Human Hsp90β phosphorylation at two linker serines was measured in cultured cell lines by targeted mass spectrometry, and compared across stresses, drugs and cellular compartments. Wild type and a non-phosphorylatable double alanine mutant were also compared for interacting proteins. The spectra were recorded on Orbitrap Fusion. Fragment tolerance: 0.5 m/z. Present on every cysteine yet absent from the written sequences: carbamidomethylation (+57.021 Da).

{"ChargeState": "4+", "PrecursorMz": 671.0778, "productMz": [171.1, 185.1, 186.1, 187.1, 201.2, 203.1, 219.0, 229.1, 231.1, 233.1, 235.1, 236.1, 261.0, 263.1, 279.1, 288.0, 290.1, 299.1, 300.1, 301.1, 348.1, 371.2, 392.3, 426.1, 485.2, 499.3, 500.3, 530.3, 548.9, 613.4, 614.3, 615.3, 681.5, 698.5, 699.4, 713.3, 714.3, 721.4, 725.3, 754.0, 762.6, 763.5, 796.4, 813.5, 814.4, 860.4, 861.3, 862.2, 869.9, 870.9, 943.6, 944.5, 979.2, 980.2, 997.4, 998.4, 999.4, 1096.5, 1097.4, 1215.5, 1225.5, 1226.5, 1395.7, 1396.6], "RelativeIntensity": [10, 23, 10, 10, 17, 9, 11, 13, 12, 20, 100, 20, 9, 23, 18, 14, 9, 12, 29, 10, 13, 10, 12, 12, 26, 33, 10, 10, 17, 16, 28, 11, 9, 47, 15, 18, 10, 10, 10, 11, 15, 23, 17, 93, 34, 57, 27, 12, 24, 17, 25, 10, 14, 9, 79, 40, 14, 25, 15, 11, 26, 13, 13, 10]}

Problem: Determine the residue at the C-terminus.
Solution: R, that is, arginine.

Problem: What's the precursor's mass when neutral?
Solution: 2680.282 Da, i.e. (m/z − 1.00728) × 4.

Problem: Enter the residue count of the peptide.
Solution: The peptide is 22 residues long.

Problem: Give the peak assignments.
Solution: 185.1: y1; 348.1: y2; 485.2: y3; 614.3: y4; 713.3: y5; 860.4: y6; 997.4: y7; 499.3: y7^2; 1096.5: y8; 548.9: y8^2; 1225.5: y9; 613.4: y9^2; 1395.7: y11; 698.5: y11^2; 813.5: y13^2; 869.9: y14^2; 943.6: y15^2; 979.2: y16^2; 263.1: b2; 426.1: b3; 725.3: b6; 796.4: b7; 754.0: y12-H2O^2; 235.1: a2; 615.3: y4 13C; 714.3: y5 13C; 861.3: y6 13C; 998.4: y7 13C; 1097.4: y8 13C; 1226.5: y9 13C; 1396.6: y11 13C

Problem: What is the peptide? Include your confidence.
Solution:
  DFYDLAAFITEGLEVHFVEHYR[+10.0083] (confidence 99%)